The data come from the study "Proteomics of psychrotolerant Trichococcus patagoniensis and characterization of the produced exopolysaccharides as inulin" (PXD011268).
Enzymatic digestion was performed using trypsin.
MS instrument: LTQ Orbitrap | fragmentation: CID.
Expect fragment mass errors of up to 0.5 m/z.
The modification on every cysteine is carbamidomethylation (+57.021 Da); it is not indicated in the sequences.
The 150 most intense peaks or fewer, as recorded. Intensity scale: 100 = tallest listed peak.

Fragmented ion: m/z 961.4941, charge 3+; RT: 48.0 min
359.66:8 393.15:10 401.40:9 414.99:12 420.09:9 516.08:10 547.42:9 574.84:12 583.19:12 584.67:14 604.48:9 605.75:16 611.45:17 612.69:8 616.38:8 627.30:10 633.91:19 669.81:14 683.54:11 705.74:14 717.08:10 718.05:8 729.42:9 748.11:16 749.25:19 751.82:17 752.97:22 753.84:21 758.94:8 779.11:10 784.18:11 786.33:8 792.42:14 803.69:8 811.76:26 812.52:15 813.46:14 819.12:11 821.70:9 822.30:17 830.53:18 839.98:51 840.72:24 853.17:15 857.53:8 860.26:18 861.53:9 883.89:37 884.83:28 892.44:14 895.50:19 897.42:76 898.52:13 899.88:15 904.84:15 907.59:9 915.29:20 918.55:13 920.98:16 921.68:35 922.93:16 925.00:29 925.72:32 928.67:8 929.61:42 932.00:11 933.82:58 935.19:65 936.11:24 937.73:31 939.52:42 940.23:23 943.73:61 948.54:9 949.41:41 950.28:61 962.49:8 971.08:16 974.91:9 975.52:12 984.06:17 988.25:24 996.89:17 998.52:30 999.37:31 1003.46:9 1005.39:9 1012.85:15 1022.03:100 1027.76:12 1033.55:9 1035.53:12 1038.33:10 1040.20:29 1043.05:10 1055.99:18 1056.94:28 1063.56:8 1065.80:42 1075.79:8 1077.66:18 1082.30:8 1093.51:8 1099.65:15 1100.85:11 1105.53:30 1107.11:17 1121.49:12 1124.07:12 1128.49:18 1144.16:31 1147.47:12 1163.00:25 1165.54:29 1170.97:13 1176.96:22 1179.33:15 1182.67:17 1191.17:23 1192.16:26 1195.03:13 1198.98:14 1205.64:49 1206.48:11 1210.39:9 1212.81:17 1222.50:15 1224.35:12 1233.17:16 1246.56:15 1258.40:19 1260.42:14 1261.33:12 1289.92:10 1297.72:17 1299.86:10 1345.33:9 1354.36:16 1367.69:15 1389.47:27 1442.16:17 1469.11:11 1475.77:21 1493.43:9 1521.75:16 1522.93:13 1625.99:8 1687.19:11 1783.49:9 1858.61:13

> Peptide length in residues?
The peptide has 26 residues.

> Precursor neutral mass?
M = (m/z − 1.00728) × 3 = 2881.460 Da.

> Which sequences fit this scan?
EKDQPEILSGYFNDM[+15.9949]TTGSPLAAIIR, 0.90

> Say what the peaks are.
y(19)++ or b(18)++ 1022.03 | y(9) 897.42 | b(16)-H2O++ 933.82 | b(22)++ 1205.64 | b(19)++ 1065.80 | y(17)++ 921.68 | y(10) 998.52 | b(9) 1040.20 | b(12)-H2O 1389.47 | y(15)++ 811.76 | y(8)-H2O or b(7)-H2O 822.30 | y(11) 1099.65 | y(12) 1246.56 | b(11) 1260.42 | b(15)++ 892.44 | y(9) 13C 898.52 | b(11) 13C 1261.33 | b(15) 1783.49 | y(15)-NH3++ 803.69